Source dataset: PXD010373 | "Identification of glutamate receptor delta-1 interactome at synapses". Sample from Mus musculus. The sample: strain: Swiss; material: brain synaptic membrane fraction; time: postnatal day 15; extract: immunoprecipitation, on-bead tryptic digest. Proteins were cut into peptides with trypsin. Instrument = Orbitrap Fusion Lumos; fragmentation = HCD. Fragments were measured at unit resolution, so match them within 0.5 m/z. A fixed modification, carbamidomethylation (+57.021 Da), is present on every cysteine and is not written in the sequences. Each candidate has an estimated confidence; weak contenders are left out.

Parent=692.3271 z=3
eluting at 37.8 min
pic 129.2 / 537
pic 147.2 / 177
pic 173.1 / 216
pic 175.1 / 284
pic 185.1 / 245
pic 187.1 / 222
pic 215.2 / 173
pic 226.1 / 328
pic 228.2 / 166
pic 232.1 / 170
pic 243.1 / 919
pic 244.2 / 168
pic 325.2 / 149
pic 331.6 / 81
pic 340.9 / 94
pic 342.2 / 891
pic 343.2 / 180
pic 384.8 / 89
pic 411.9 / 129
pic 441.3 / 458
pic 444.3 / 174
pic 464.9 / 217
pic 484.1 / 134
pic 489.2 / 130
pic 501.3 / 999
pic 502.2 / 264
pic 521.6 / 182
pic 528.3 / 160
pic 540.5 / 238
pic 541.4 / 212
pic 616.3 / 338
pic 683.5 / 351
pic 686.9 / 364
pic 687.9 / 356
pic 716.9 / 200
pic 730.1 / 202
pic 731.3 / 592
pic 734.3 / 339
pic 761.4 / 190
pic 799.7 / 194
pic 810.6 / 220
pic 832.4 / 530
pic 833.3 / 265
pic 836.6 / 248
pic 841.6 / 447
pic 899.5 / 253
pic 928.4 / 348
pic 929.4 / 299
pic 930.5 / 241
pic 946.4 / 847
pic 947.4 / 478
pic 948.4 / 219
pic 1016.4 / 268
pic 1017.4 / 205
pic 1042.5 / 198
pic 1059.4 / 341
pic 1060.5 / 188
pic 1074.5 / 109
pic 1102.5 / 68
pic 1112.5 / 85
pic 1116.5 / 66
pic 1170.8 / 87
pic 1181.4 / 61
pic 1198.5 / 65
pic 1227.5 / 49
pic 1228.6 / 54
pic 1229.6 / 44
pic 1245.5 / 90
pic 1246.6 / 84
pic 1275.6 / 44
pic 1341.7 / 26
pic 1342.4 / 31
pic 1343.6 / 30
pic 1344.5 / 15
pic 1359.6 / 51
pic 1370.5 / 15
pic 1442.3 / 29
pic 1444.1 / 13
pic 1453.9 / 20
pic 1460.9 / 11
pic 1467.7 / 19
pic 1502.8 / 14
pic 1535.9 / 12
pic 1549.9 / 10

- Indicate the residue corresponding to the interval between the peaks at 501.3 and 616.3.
  A residue mass of 115.0, that of aspartate (D), matches the observed gap of 115.0.

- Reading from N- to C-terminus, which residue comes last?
  Arginine (R).

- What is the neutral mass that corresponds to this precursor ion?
  Subtract 1.00728 from the m/z and multiply the result by 3: 2073.959 Da.

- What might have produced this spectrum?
  NQVVSSTNGELNTDDPTAGR
Conf.: high, 99%
Close rivals: none close

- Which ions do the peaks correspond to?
  y5	501.3
b2	243.1
b3	342.2
y9	946.4
y7	731.3
y8	832.4
y9 iso1	947.4
b4	441.3
y9-H2O	928.4
y10	1059.4
y6	616.3
b2-NH3	226.1
y1	175.1
b10	1016.4
y8 iso1	833.3
y5 iso1	502.2
b16(2+)	836.6
b10 iso1	1017.4
y10-NH3	1042.5
y10 iso1	1060.5
b9(2+)	444.3
a2 or y2-NH3	215.2
y2	232.1
b5	528.3
b3-NH3	325.2
y12	1245.5
b11-NH3	1112.5
y12 iso1	1246.6
y12-NH3	1228.6
y13	1359.6
y12-H2O	1227.5
y12-NH3 iso1	1229.6
y13-H2O	1341.7

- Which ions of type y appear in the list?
  y1, y2, y5, y6, y7, y8, y9, y10, y12 and y13.